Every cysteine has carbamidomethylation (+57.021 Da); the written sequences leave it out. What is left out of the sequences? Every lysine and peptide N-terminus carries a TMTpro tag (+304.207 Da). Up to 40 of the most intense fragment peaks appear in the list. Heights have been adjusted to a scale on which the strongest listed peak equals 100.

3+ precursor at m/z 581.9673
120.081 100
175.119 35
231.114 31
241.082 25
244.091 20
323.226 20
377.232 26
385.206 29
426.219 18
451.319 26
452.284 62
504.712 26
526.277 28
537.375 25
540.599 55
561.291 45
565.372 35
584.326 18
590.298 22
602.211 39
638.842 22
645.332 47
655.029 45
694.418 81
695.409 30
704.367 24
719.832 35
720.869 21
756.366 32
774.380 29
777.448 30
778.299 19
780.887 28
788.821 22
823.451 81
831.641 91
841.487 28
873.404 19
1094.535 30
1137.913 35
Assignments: y1 175.119; y5 645.332; y6 774.380; b1 452.284; b2 565.372; b3 694.418; b4 823.451; y6-18 756.366; a2 537.375; F immonium 120.081
Match: FLEEFENNLER
Probability: 99%
Alternative assignments: none close
Elemental formula: C72[13C]7H119N17[15N]2O25 | Matched intensity: 37% | Backbone bonds with an ion: 7 of 10 | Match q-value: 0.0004 | Protein: Rap guanine nucleotide exchange factor 2 (RAPGEF2, Q9Y4G8) | Protein positions: 353-363 | Taxon: Homo sapiens | Observed mass: 1742.880 Da

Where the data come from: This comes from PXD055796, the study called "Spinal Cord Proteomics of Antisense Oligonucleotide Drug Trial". Origin (species): Homo sapiens. The sample: run type: fraction series; material: spinal cord tissue; extract: high-pH reversed-phase peptide fraction; fraction: 58. The digesting enzyme was trypsin. Recorded with HCD fragmentation (instrument: Orbitrap Astral).